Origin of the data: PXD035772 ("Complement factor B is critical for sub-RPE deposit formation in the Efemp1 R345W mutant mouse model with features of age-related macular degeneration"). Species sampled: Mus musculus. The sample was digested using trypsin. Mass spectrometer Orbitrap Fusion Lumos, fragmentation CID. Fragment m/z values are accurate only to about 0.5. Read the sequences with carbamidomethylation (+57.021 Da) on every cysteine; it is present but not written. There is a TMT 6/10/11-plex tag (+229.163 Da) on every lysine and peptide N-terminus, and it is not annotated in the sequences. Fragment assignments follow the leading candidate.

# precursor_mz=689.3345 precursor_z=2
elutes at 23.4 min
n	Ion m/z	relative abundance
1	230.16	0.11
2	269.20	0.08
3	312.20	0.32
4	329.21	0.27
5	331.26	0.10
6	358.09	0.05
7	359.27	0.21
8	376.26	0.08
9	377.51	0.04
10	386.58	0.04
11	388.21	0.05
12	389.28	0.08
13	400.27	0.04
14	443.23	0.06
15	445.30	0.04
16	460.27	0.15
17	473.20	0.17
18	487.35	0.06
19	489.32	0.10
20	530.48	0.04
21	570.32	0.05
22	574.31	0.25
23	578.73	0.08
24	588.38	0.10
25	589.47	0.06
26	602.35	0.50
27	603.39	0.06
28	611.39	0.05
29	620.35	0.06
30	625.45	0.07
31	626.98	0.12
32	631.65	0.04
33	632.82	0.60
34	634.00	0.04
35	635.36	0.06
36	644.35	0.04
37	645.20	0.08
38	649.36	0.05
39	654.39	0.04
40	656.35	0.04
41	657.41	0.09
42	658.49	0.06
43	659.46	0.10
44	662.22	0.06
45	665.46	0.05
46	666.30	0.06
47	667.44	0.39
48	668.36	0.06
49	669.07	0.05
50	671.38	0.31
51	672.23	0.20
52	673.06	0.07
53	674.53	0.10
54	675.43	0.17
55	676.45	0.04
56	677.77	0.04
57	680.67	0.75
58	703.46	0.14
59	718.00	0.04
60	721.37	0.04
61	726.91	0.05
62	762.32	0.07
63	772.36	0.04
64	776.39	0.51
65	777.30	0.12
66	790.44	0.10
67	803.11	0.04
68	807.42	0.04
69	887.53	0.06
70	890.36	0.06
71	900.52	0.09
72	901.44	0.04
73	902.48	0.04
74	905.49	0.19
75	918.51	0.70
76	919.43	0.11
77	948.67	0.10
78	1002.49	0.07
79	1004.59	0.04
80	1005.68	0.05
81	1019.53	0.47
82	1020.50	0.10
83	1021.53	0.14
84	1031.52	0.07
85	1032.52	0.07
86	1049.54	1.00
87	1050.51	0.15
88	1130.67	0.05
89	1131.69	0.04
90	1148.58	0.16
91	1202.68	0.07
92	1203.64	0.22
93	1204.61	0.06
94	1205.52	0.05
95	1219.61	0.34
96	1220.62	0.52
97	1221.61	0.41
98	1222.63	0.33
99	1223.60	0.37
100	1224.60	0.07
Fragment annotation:
329.21: y3 +PGR
460.27: y4 +M
588.38: y5 +Q
776.39: y7 +TS
905.49: y8 +E
1019.53: y9 +N
359.27: b1 +E
473.20: b2 +N
602.35: b3 +E
703.46: b4 +T
790.44: b5 +S
918.51: b6 +Q
1049.54: b7 +M
1203.64: b9 +PG
312.20: y3-17
443.23: y4-17
570.32: y5-18
657.41: y6-18
887.53: y8-18
1002.49: y9-17
772.36: b5-18
900.52: b6-18
1031.52: b7-18
1032.52: b7-17
331.26: a1
445.30: a2
574.31: a3
1021.53: a7
675.43: y6 or a4
680.67: parent-18^2+
603.39: b3 isotope
777.30: y7 isotope
919.43: b6 isotope
1020.50: y9 isotope
1050.51: b7 isotope
1204.61: b9 isotope
Assignment: ENETSQMPGR - confident
Backbone bonds with an ion: 8 of 9; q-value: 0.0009; Organism: Mus musculus; Neutral mass: 1376.654 Da; Stretches of unproven order: P8-G9